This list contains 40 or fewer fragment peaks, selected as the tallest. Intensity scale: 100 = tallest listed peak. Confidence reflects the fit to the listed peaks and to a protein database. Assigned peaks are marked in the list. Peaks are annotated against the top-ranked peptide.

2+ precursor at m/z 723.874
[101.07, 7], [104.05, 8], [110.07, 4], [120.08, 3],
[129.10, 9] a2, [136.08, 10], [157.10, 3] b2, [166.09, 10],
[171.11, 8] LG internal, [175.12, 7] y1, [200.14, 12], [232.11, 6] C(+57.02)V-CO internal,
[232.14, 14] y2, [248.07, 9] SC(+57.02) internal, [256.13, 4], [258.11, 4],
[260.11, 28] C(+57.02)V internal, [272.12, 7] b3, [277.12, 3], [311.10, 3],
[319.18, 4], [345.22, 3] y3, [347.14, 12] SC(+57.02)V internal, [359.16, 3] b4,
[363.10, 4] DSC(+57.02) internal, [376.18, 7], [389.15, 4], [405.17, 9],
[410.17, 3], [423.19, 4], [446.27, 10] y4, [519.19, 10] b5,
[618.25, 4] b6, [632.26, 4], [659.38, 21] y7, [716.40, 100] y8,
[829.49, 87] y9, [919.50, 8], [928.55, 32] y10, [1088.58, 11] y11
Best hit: VGDSC(+57.02)VLGGGVTIGR
Assignment confidence: 99%
Formula: C59H103N19O21S; Matched intensity: 78%; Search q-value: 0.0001; Source protein: Putative eukaryotic initiation factor 2B epsilon subunit (TGGT1_274190, S7V3K4); Residues: 473-487; Neutral mass: 1445.733 Da; Residues whose order the peaks leave open: V1-G2, G9-V11

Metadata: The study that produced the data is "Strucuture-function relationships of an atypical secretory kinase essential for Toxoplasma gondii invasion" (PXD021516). The sample derives from Toxoplasma gondii GT1. Peptides were generated by digestion with trypsin. Instrument = Q Exactive Plus.